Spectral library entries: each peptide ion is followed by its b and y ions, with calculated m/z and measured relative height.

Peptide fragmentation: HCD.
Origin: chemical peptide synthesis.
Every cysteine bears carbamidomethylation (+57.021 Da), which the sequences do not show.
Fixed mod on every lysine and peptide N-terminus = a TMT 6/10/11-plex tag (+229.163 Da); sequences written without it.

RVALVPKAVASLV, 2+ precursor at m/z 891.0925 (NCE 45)
231.170 20 y(2)
386.271 100 b(1)
485.340 15 b(2)
556.377 27 b(3)
611.924 93 b(7)²⁺
647.442 85 b(8)²⁺
669.461 43 b(4)
696.976 43 b(9)²⁺
732.495 28 b(10)²⁺
768.529 28 b(5)
776.011 9 b(11)²⁺
1013.656 16 y(8)

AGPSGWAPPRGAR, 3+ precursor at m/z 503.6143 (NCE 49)
175.119 62 y(1)
246.156 5 y(2)
278.669 8 y(5)²⁺
301.207 54 b(1)
303.178 32 y(3)
327.196 24 y(6)²⁺
358.229 100 b(2)
362.714 9 y(7)²⁺
455.282 7 b(3)
455.754 3 y(8)²⁺
459.279 2 y(4)
484.265 5 y(9)²⁺
527.781 2 y(10)²⁺
542.314 50 b(4)
556.331 7 y(5)
599.335 95 b(5)
604.818 8 y(12)²⁺
653.384 15 y(6)
724.421 6 y(7)
785.414 11 b(6)
856.451 4 b(7)
967.522 3 y(9)
1054.554 2 y(10)

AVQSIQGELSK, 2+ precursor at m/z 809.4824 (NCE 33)
301.207 95 b(1)
376.276 47 y(1)
400.276 100 b(2)
463.308 58 y(2)
528.334 74 b(3)
576.392 47 y(3)
615.366 58 b(4)
705.434 11 y(4)
728.450 47 b(5)
762.456 68 y(5)
856.509 42 b(6)
890.514 53 y(6)
913.530 11 b(7)
1003.599 16 y(7)
1042.573 26 b(8)
1090.631 32 y(8)
1155.657 16 b(9)
1218.689 26 y(9)
1242.689 11 b(10)
1317.758 16 y(10)

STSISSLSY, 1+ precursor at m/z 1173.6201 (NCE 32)
269.113 2 y(2)
317.202 18 b(1)
418.250 24 b(2)
505.282 84 b(3)
618.366 75 b(4)
705.398 77 b(5)
792.430 100 b(6)
905.514 56 b(7)
992.546 44 b(8)

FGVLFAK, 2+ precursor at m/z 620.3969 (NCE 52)
376.276 27 y(1)
377.239 44 b(1)
432.281 1 y(6)²⁺
434.260 100 b(2)
447.313 21 y(2)
533.328 63 b(3)
594.381 16 y(3)
646.413 21 b(4)
707.465 5 y(4)
793.481 4 b(5)
863.555 2 y(6)
864.518 1 b(6)

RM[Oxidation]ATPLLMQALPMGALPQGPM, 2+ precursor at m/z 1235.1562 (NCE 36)
247.111 30 y(2)
304.133 34 y(3)
386.271 5 b(1)
432.191 6 y(4)
529.244 100 y(5)
604.344 2 b(3)
642.328 12 y(6)
679.878 41 b(10)²⁺
705.392 5 b(4)
736.420 28 b(11)²⁺
784.946 2 b(12)²⁺
850.467 4 b(13)²⁺
878.977 9 b(14)²⁺
914.496 11 b(15)²⁺
915.528 4 b(6)
971.038 3 b(16)²⁺
998.480 7 y(10)
1028.612 2 b(7)
1083.594 2 b(18)²⁺
1159.653 3 b(8)
1358.749 2 b(10)
1471.833 6 b(11)

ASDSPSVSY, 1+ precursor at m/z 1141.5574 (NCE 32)
269.113 2 y(2)
301.207 13 b(1)
388.239 8 b(2)
503.266 100 b(3)
552.266 5 y(5)
590.298 44 b(4)
639.298 1 y(6)
687.351 4 b(5)
774.383 35 b(6)
873.452 30 b(7)
960.484 17 b(8)

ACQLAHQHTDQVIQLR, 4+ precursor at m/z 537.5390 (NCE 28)
175.119 9 y(1)
265.176 11 y(4)²⁺
288.203 9 y(2)
378.740 3 y(6)²⁺
392.536 3 b(8)³⁺
416.262 51 y(3)
426.219 11 b(9)³⁺
455.742 9 b(6)²⁺
461.238 9 b(2)
464.561 71 b(10)³⁺
507.247 83 b(11)³⁺
519.771 11 b(7)²⁺
529.346 100 y(4)
540.270 26 b(12)³⁺
588.301 23 b(8)²⁺
589.297 34 b(3)
628.414 37 y(5)
638.825 6 b(9)²⁺
687.865 31 y(11)²⁺
696.338 34 b(10)²⁺
702.381 11 b(4)
723.384 23 y(12)²⁺
756.473 29 y(6)
760.367 54 b(11)²⁺
773.418 9 b(5)
779.926 6 y(13)²⁺
809.901 23 b(12)²⁺
871.500 9 y(7)
1109.606 3 y(9)